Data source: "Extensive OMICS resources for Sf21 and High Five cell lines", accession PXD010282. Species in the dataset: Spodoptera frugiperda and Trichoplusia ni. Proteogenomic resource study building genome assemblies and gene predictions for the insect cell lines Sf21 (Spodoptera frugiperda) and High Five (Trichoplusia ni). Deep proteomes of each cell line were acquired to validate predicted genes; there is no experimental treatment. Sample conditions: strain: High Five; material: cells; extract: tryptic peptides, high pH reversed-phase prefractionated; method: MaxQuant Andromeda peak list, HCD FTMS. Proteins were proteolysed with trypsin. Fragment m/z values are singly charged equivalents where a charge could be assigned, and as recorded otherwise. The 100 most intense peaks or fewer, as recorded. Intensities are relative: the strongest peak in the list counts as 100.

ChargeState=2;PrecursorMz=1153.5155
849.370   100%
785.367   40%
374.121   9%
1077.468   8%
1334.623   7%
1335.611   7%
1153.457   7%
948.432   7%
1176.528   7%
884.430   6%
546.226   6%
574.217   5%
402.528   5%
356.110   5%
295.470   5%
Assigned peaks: 356.110 = b3-H2O, 374.121 = b3, 574.217 = PDDM[+15.9949]V internal, 785.367 = y7-CH4SO, 849.370 = y7, 948.432 = y8, 1077.468 = y9, 1176.528 = y10, 1334.623 = y12
Possible peptides:
1. EDEVGAEELSAVEVPDDM[+15.9949]VEK | strong
Mods: oxidation on M18 | Error: +0.4 ppm | Matched intensity: 84% | Observed mass: 2305.016 Da | Order taken from the database: E1-E3, V4-L9, S10-A11, P15-K21